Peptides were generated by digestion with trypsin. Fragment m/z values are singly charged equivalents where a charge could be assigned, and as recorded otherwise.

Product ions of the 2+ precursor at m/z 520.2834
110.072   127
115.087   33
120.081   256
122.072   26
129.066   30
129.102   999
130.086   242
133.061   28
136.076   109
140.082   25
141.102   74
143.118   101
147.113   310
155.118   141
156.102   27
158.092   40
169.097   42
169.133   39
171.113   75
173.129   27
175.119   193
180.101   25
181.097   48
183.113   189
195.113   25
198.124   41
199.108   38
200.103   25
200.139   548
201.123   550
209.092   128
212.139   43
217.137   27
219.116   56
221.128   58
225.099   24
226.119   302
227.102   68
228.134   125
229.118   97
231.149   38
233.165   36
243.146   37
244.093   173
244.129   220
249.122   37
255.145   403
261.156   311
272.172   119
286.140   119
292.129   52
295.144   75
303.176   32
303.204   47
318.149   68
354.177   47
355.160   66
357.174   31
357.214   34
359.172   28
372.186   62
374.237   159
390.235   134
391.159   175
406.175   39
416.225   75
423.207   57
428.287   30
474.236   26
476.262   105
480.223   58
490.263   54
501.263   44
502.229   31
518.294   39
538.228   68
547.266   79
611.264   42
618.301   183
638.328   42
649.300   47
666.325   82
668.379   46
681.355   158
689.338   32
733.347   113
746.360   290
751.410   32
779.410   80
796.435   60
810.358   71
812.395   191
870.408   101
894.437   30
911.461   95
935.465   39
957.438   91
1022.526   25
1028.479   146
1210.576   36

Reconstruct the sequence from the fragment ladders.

The neutral mass calculated from the precursor m/z 520.2834 and charge 2+ is 1038.552 Da.

Start at 19.018 (water plus a proton) and follow the y series from the C-terminus:
y1 147.113: +128.095 = K
y2 261.156: +114.043 = N
y3 374.237: +113.081 = L/I
y5 668.379: +294.142 = possibly F + F
y6 796.435: +128.056 = Q
y7 911.461: +115.026 = D
Subtracting the last y ion from MH+: 128.10 = K

b ladder, read from the N-terminal end, beginning with a proton (1.007):
b2 244.129: +243.122 = a gap, perhaps D + K, or R + S
b3 372.186: +128.057 = Q
b5 666.325: +294.139 = possibly F + F
b6 779.410: +113.085 = L/I
Spacing between the final b ion and MH+ minus water: 242.14 = a gap, perhaps E + L/I, or K + N

Reading, N- to C-terminus: KDQ<294.139>LNK (unresolved stretches are given as masses). Mass does not tell L from I, so L stands for either.

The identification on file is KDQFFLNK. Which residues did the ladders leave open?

294.139 = FF (calculated 294.137)
Its calculated mass is 1038.550 Da, and the precursor gives 1038.552.

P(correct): 0.99
Fragment ions:
120.081	imm F
129.102	y(1)-H2O
130.086	y(1)-NH3
147.113	y(1)
226.119	b(2)-H2O
227.102	b(2)-NH3
243.146	y(2)-H2O
244.129	b(2)
261.156	y(2)
354.177	b(3)-H2O
355.160	b(3)-NH3
357.214	y(3)-NH3
372.186	b(3)
374.237	y(3)
391.159	int DQF
502.229	b(4)-NH3
538.228	int DQFF
638.328	a(5)
649.300	b(5)-NH3
666.325	b(5)
668.379	y(5)
751.410	a(6)
779.410	b(6)
796.435	y(6)
894.437	y(7)-NH3
911.461	y(7)